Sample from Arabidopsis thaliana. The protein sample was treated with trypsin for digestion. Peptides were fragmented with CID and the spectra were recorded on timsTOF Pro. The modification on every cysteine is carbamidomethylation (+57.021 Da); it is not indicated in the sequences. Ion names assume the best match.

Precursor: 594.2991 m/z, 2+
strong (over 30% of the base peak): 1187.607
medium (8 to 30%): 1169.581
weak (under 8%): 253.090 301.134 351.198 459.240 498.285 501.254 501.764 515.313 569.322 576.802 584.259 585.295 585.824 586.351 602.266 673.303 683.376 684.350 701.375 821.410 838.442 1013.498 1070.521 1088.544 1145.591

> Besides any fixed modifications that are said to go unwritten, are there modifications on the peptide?
No, none.

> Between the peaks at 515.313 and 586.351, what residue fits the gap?
Gap of 71.038 observed, consistent with residue mass 71.037 for alanine (A).

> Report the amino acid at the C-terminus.
R = arginine.

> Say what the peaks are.
515.313 y4, 586.351 y5, 701.375 y6, 351.198 y6++, 838.442 y7, 501.254 y8++, 1088.544 y9, 602.266 b5, 673.303 b6, 1013.498 b9, 498.285 y4-NH3, 569.322 y5-NH3, 683.376 y6-H2O, 684.350 y6-NH3, 821.410 y7-NH3, 1070.521 y9-H2O, 584.259 b5-H2O, 585.295 precursor-H2O++, 1187.607 precursor

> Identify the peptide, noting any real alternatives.
1. VSYHDAPSRR 99%

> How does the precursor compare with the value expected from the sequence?
Expected m/z 594.2994; deviation -0.6 ppm.

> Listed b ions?
b5, b6 and b9.